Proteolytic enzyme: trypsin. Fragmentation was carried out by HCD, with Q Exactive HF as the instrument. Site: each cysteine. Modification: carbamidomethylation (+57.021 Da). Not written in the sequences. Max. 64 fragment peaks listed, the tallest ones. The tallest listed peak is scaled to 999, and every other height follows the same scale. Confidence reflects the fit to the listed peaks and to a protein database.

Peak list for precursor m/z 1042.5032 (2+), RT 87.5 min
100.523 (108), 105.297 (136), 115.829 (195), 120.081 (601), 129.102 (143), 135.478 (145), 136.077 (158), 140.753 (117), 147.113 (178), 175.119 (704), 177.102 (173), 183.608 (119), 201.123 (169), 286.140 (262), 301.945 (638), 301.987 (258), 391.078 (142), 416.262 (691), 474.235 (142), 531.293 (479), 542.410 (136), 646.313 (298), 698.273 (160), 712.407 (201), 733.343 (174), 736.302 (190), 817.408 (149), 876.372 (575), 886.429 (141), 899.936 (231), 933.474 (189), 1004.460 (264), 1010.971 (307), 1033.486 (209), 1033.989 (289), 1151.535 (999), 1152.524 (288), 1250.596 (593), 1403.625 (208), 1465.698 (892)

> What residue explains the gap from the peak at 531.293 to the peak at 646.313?
Gap of 115.020 observed, consistent with residue mass 115.027 for aspartate (D).

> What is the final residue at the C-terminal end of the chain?
That is arginine (R).

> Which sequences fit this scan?
- IGDFSVSQVFKDDDDQLR | 0.99

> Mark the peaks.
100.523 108 unassigned
105.297 136 unassigned
115.829 195 unassigned
120.081 601 immonium F
129.102 143 unassigned
135.478 145 unassigned
136.077 158 unassigned
140.753 117 unassigned
147.113 178 unassigned
175.119 704 y1
177.102 173 unassigned
183.608 119 unassigned
201.123 169 unassigned
286.140 262 b3
301.945 638 unassigned
301.987 258 unassigned
391.078 142 unassigned
416.262 691 y3
474.235 142 unassigned
531.293 479 y4
542.410 136 unassigned
646.313 298 y5
698.273 160 unassigned
712.407 201 unassigned
733.343 174 y12++
736.302 190 unassigned
817.408 149 y14-H2O++
876.372 575 y7
886.429 141 unassigned
899.936 231 y15++
933.474 189 b9
1004.460 264 y8
1010.971 307 unassigned
1033.486 209 precursor-H2O++
1033.989 289 precursor-NH3++
1151.535 999 y9
1152.524 288 unassigned
1250.596 593 y10
1403.625 208 unassigned
1465.698 892 y12